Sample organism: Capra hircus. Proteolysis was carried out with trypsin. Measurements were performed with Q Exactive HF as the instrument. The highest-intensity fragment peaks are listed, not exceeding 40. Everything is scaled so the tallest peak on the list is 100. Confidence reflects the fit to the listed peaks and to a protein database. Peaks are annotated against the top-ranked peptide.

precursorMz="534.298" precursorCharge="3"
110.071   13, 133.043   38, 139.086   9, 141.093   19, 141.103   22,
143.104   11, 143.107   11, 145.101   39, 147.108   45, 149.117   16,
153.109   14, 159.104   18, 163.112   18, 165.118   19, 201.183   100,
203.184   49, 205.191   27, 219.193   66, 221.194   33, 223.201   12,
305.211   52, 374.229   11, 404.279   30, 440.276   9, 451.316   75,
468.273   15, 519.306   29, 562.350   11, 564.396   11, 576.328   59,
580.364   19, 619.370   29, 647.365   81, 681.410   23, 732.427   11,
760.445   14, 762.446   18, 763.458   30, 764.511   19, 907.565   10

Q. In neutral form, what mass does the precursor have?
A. A neutral mass of 1599.872 Da follows from (m/z − 1.00728) × 3.

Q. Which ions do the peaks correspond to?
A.
mz,ion
451.32,y1 +K[+304.2054]
580.36,y2 +E
681.41,y3 +T
404.28,b1 +[+304.2054]-V
519.31,b2 +D
576.33,b3 +G
647.37,b4 +A
760.45,b5 +L
562.35,y2-H2O
619.37,a4
133.04,imm(C(cam))
305.21,cleaved tag

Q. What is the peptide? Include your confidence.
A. [+304.2054]-VDGALC[+57.0215]TEK[+304.2054] - 99%

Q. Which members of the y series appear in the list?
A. y1, y2 and y3.

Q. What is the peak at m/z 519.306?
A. Peak m/z 519.306 -> b2: the first 2 residues (VD), charge 1+.